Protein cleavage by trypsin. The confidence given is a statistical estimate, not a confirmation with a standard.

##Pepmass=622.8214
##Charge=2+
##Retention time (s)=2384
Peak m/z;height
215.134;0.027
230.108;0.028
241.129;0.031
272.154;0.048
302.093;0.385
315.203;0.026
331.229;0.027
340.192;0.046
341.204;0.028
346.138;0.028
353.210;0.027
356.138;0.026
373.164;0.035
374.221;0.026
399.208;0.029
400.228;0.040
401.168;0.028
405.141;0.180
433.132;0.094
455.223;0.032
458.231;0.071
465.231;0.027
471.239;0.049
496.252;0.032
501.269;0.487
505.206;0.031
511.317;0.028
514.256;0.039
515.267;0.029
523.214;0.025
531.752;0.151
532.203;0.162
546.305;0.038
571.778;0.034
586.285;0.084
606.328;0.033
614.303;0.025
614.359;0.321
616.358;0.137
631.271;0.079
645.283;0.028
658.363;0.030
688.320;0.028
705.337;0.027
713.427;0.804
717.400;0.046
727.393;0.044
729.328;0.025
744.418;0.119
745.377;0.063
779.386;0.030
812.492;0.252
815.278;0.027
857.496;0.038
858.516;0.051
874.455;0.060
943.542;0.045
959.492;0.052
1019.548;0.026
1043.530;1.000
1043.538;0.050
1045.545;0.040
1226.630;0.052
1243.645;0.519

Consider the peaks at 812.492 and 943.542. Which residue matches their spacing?
Delta = 131.050; match: methionine (M) (residue mass 131.040).

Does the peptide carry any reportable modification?
The answer is no.

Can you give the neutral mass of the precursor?
A neutral mass of 1243.628 Da follows from (m/z − 1.00728) × 2.

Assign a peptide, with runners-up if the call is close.
DADMVVITAGPR - 90%

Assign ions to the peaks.
400.228 y4, 501.269 y5 +T, 614.359 y6 +I, 713.427 y7 +V, 812.492 y8 +V, 943.542 y9 +M, 302.093 b3 +DAD, 433.132 b4 +M, 532.203 b5 +V, 631.271 b6 +V, 405.141 a4, 614.303 precursor-NH3++, 346.138 internal DMV